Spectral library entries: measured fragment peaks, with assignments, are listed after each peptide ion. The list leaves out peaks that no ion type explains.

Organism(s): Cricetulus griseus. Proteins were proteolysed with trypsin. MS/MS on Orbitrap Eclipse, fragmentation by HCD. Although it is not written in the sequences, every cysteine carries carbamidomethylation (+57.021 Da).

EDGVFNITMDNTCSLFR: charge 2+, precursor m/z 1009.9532
175.119,"750" y1
302.099,"206" b3
376.128,"95" internal NTC
897.428,"128" y7
1012.458,"256" y8
1143.500,"420" y9
1244.546,"999" y10
1357.627,"259" y11
1471.678,"301" y12
1618.742,"303" y13
Confidence: 0.99

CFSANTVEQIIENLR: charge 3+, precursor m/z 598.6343
173.128,"70" internal TV-CO
175.119,"395" y1
201.124,"228" internal TV
214.155,"73" internal QI-CO
215.140,"76" internal IE-CO
228.135,"59" internal NL
229.118,"200" internal VE
240.098,"124" internal EQ-H2O
242.149,"76" internal QI
243.136,"77" internal IE
258.108,"152" internal EQ
308.107,"72" b2
357.179,"77" internal VEQ
395.140,"60" b3
402.247,"163" y3
434.257,"158" y7-H2O 2+
531.290,"414" y4
592.628,"362" p-H2O 3+
644.374,"999" y5
663.257,"298" b6-H2O
664.245,"139" b6-NH3
681.267,"259" b6
757.458,"489" y6
762.325,"162" b7-H2O
763.312,"88" b7-NH3
885.516,"307" y7
892.360,"66" b8-NH3
996.547,"72" y8-H2O
997.542,"72" y8-NH3
1014.560,"478" y8
1037.437,"84" b9
Confidence: 0.99